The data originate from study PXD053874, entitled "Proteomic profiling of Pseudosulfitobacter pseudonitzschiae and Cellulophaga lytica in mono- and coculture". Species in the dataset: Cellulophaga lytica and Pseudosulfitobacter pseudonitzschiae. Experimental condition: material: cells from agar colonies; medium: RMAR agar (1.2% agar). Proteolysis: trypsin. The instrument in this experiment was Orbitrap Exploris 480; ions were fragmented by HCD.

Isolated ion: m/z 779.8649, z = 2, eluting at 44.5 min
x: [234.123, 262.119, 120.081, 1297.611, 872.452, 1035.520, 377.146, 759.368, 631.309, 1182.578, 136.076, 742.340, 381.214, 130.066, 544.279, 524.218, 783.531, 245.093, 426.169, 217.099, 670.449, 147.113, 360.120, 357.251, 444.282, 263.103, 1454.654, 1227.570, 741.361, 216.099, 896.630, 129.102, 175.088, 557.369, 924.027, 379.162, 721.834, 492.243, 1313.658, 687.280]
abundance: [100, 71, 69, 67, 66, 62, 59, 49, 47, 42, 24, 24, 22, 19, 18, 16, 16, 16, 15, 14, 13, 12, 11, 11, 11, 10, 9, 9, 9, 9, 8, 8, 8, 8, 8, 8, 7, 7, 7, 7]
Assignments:
234.123 a2
262.119 b2
120.081 imm(F)
1297.611 y10
872.452 y7
1035.520 y8
377.146 b3
759.368 y6
631.309 y5
1182.578 y9
136.076 imm(Y)
742.340 y6-NH3
381.214 y3
544.279 y4
524.218 b4
245.093 b2-NH3
426.169 int. DFY
147.113 y1
360.120 b3-NH3
263.103 int. FD
741.361 y6-H2O
216.099 int. QS
129.102 y1-H2O
379.162 int. QSY
492.243 int. YIQS
687.280 b5
Best candidate: NFDFYIQSYFSK
Confidence: very high, 99%
Mods: none
Formula: C76H99N15O21
Theoretical neutral mass: 1557.7140 Da
Precursor error: +0.8 ppm
Intensity explained: 85%
Bond coverage: 9 of 11
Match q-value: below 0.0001
Protein match: TonB-dependent receptor plug (Celly_2491, F0RI27)
Organism: Cellulophaga lytica